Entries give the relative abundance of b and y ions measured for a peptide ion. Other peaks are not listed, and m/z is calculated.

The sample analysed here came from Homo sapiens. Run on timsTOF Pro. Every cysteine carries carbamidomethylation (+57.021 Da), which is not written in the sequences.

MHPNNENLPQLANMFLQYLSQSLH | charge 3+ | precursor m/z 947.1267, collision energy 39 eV
{269.107, 38} b2
{269.161, 29} y2
{356.193, 41} y3
{362.148, 41} b6++
{366.159, 19} b3
{419.169, 60} b7++
{475.711, 25} b8++
{484.251, 34} y4
{488.248, 18} y8++
{544.790, 31} y9++
{571.283, 100} y5
{588.267, 45} b10++
{618.325, 32} y10++
{644.809, 70} b11++
{680.327, 22} b12++
{683.845, 22} y11++
{684.367, 56} y6
{723.288, 20} b6
{737.349, 68} b13++
{740.866, 27} y12++
{802.869, 55} b14++
{832.927, 24} y14++
{837.331, 18} b7
{847.431, 88} y7
{876.403, 18} b15++
{932.945, 21} b16++
{945.483, 45} y16++
{950.415, 79} b8
{975.489, 75} y8
{996.975, 43} b17++
{1047.468, 15} b9
{1078.506, 21} b18++
{1088.573, 20} y9
{1135.048, 24} b19++
{1175.526, 43} b10
{1178.564, 22} b20++
{1235.642, 21} y10
{1237.610, 17} y21++
{1242.594, 29} b21++
{1286.137, 14} y22++
{1288.610, 15} b11
{1366.682, 14} y11

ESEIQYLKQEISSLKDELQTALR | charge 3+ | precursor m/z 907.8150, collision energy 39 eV
{346.124, 79} b3
{460.288, 57} y4
{681.351, 73} b11++
{701.430, 84} y6
{750.330, 73} b6
{945.500, 91} y8
{946.486, 29} b16++
{986.557, 100} y17++
{1068.089, 64} y18++
{1073.595, 69} y9
{1132.118, 53} y19++

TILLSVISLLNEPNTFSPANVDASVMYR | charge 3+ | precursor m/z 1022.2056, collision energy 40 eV
{469.223, 93} y3
{528.339, 62} b5
{611.798, 81} y11++
{627.408, 8} b6
{740.492, 71} b7
{827.524, 32} b8
{841.387, 42} y7
{884.920, 100} y16++
{940.456, 85} y8
{1053.692, 38} b10
{1054.499, 45} y9
{1125.536, 61} y10
{1167.735, 9} b11
{1222.589, 11} y11
{1296.777, 20} b12
{1456.689, 43} y13

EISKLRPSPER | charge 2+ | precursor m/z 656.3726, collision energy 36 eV
{330.166, 100} b3
{458.261, 99} b4
{571.345, 77} b5
{585.299, 77} y5
{727.446, 76} b6
{741.400, 60} y6
{824.499, 99} b7
{982.579, 74} y8
{1182.695, 56} y10

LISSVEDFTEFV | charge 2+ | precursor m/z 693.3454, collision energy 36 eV
{227.175, 78} b2
{265.155, 100} y2
{314.207, 54} b3
{394.197, 41} y3
{401.239, 80} b4
{500.308, 64} b5
{629.350, 97} b6
{744.377, 65} b7
{891.446, 59} b8
{992.494, 49} b9
{1121.536, 71} b10
{1159.515, 86} y10

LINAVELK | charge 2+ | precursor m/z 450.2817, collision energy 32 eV
{260.197, 81} y2
{341.218, 56} b3
{389.239, 28} y3
{488.308, 100} y4
{559.345, 50} y5
{673.388, 59} y6
{786.472, 57} y7

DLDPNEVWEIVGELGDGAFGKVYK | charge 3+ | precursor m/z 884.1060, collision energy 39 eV
{229.118, 84} b2
{310.176, 90} y2
{344.145, 43} b3
{435.248, 62} y8++
{441.198, 21} b4
{492.761, 60} y9++
{521.272, 100} y10++
{555.241, 73} b5
{577.814, 60} y11++
{594.361, 67} y5
{670.846, 69} y13++
{684.284, 24} b6
{741.429, 42} y6
{776.922, 46} y15++
{783.352, 78} b7
{812.466, 25} y7
{841.443, 82} y16++
{869.488, 44} y8
{934.483, 66} y17++
{969.431, 21} b8
{984.017, 50} y18++
{984.515, 74} y9
{1041.536, 47} y10
{1098.474, 6} b9
{1105.560, 88} y20++
{1154.086, 94} y21++
{1154.620, 74} y11
{1211.600, 53} y22++
{1283.663, 39} y12
{1439.753, 44} y14

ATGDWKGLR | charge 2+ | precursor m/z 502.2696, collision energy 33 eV
{345.224, 40} y3
{473.319, 62} y4
{659.399, 68} y5
{831.447, 100} y7
{932.495, 67} y8

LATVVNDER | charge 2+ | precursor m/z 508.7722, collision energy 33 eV
{286.176, 94} b3
{304.162, 47} y2
{419.188, 39} y3
{533.231, 70} y4
{632.300, 66} y5
{731.368, 54} y6
{832.416, 100} y7
{842.425, 46} b8
{903.453, 99} y8

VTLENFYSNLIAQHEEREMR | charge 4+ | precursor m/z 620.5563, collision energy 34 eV
{425.198, 52} y6++
{443.250, 78} b4
{493.727, 67} y7++
{557.293, 77} b5
{593.275, 91} y9++
{649.817, 47} y10++
{704.361, 29} b6
{706.359, 47} y11++
{720.346, 59} y5
{763.381, 81} y12++
{806.897, 84} y13++
{867.425, 72} b7
{880.436, 63} b15++
{888.428, 36} y14++
{954.457, 29} b8
{961.963, 39} y15++
{1018.984, 100} y16++

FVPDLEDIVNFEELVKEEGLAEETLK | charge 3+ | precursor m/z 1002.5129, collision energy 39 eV
{247.144, 74} b2
{344.197, 45} b3
{361.245, 29} y3
{490.287, 30} y4
{572.308, 51} b5
{619.330, 62} y5
{803.451, 29} y7
{858.949, 58} y15++
{860.472, 28} y8
{929.461, 49} b8
{989.504, 32} y17++
{989.515, 68} y9
{1028.530, 24} b9
{1039.039, 42} y18++
{1073.533, 55} b18++
{1118.558, 45} y10
{1142.573, 100} b10
{1153.094, 47} y20++
{1217.615, 54} y21++
{1274.157, 37} y22++
{1380.197, 60} y24++